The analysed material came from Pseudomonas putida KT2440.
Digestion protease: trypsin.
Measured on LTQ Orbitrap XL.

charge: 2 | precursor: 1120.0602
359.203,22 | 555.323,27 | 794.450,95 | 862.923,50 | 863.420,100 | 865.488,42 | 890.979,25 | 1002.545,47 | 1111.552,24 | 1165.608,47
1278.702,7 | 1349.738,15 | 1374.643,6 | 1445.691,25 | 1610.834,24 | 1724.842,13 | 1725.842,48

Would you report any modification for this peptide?
None to report.

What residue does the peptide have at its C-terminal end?
R (arginine).

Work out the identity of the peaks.
mz,ion
359.203,y3+ +PSR
555.323,y5+ +PV
794.450,y8+ +PAA
865.488,y9+ +A
1002.545,y10+ +H
1165.608,y11+ +Y
1278.702,y12+ +L
1349.738,y13+ +A
1610.834,y15+ +NF
890.979,y17++ +GI
1374.643,b12+
1445.691,b13+ +A
1111.552,p-NH3++

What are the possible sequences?
1) TNQDGINFALYHAPAAPVPSR (99%)

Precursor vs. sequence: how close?
Taking 1120.0664 as the calculated m/z, the error equals -5.5 ppm.

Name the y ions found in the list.
y3, y5, y8, y9, y10, y11, y12, y13, y15 and y17.